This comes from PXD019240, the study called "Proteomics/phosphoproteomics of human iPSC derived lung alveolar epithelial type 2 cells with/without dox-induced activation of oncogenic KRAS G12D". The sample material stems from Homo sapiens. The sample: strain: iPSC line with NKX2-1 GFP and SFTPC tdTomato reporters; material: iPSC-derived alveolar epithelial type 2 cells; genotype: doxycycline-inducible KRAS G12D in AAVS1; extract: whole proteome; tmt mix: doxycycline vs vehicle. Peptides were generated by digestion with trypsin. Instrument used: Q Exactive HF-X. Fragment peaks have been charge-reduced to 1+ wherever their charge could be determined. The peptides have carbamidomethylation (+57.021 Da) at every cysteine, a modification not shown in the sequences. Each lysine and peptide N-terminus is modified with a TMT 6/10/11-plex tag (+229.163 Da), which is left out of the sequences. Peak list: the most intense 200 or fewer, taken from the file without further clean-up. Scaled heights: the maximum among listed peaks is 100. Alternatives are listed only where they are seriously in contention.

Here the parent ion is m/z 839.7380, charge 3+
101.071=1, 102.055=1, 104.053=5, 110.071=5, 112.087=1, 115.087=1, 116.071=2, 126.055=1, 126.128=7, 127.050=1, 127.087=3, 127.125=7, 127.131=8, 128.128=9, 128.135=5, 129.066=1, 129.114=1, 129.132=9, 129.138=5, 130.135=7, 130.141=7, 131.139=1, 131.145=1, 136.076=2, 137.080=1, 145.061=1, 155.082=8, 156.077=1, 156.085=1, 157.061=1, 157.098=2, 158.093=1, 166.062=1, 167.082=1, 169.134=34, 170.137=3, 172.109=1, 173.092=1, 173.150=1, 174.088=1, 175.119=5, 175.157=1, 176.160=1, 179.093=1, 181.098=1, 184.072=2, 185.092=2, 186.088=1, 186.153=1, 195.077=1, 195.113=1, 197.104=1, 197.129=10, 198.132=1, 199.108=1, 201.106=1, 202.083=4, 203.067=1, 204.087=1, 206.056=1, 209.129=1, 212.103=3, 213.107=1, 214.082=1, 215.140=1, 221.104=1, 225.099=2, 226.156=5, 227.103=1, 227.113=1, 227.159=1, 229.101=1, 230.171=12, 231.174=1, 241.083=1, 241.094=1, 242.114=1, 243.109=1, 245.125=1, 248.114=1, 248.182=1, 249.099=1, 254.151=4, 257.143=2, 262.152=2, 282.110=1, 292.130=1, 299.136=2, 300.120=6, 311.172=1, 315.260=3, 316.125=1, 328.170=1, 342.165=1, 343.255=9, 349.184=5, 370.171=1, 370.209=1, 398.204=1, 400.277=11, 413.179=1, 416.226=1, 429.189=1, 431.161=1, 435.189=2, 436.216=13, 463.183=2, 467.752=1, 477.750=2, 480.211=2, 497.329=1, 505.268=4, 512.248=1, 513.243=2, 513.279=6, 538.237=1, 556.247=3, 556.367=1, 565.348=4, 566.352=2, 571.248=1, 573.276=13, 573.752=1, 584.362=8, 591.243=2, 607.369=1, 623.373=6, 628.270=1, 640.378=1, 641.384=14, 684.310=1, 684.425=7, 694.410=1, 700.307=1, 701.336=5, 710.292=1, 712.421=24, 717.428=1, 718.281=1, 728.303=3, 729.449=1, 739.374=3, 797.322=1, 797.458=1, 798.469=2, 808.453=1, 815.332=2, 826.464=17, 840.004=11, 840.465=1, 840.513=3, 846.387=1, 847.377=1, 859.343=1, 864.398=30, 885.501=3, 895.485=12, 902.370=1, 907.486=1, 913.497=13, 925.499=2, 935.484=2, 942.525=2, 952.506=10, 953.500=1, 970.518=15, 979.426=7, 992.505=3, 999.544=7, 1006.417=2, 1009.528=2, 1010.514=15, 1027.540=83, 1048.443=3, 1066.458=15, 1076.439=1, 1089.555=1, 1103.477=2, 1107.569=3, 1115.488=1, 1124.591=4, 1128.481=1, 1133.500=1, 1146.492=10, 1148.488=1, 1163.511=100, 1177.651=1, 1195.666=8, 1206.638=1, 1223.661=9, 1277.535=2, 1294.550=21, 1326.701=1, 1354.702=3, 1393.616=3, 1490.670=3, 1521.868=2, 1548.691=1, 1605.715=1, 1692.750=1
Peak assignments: 175.119 y1+, 262.152 y2+, 349.184 y3+, 436.216 y4+, 573.276 y5+, 701.336 y6+, 864.398 y7+, 979.426 y8+, 1066.458 y9+, 1163.511 y10+, 1294.550 y11+, 1393.616 y12+, 1490.670 y13+, 343.255 b1+, 400.277 b2+, 497.329 b3+, 584.362 b4+, 641.384 b5+, 712.421 b6+, 826.464 b7+, 913.497 b8+, 970.518 b9+, 1027.540 b10+, 1124.591 b11+, 1223.661 b12+, 1354.702 b13+, 158.093 y1-NH3+, 245.125 y2-NH3+, 556.247 y5-NH3+, 684.310 y6-NH3+, 342.165 y6-H2O++, 847.377 y7-NH3+, 1048.443 y9-H2O+, 1146.492 y10-NH3+, 1277.535 y11-NH3+, 623.373 b5-H2O+, 694.410 b6-H2O+, 808.453 b7-H2O+, 895.485 b8-H2O+, 952.506 b9-H2O+, 1009.528 b10-H2O+, 1010.514 b10-NH3+, 1107.569 b11-NH3+, 1206.638 b12-NH3+, 315.260 a1+, 556.367 a4+, 684.425 a6+, 798.469 a7+, 885.501 a8+, 942.525 a9+, 999.544 a10+, 1195.666 a12+, 1326.701 a13+, 127.050 internal SG-H2O, 127.087 internal GP-CO, 129.066 internal GA, 145.061 internal SG, 155.082 internal GP, 157.098 internal PS-CO, 167.082 internal PS-H2O, 169.134 internal PV-CO, 174.088 internal NS-CO, 184.072 internal NS-H2O, 185.092 internal PS, 186.088 internal AN, 197.104 internal HS-CO, 197.129 internal PV, 201.106 internal MP-CO, 202.083 internal NS, 203.067 internal SD, 212.103 internal GGP, 225.099 internal HS, 229.101 internal MP, 242.114 internal GPS, 243.109 internal GAN, 254.151 internal GPV, 282.110 internal PSD-H2O, 292.130 internal YQ, 299.136 internal GPSG, 300.120 internal PSD, 311.172 internal GGPV, 316.125 internal NSGG, 328.170 internal PVM, 429.189 internal YQH, 431.161 internal MPSD, 463.183 internal PSDY, 591.243 internal PSDYQ, 728.303 internal PSDYQH, 101.071 Q immonium, 104.053 M immonium, 110.071 H immonium, 112.087 R-NH3 immonium, 129.114 R immonium, 136.076 Y immonium, 230.171 tag ion, 126.128 reporter, 127.125 reporter, 127.131 reporter, 128.128 reporter, 128.135 reporter, 129.132 reporter, 129.138 reporter, 130.135 reporter, 130.141 reporter, 131.139 reporter, 131.145 reporter, 137.080 Y immonium isotope, 156.085 internal GP isotope, 170.137 internal PV-CO isotope, 198.132 internal PV isotope, 213.107 internal GGP isotope, 231.174 tag ion isotope
Peptide candidates:
- LGPSGANSGGPVMPSDYQHSSSR, 0.99
PTMs: only the fixed ones | Calculated mass: 2516.1917 Da | Bond coverage: 22 of 22 | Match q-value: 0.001 | Protein: Cyclin-dependent kinase 19 (CDK19, Q9BWU1) | Location: 442-464 | Organism: Homo sapiens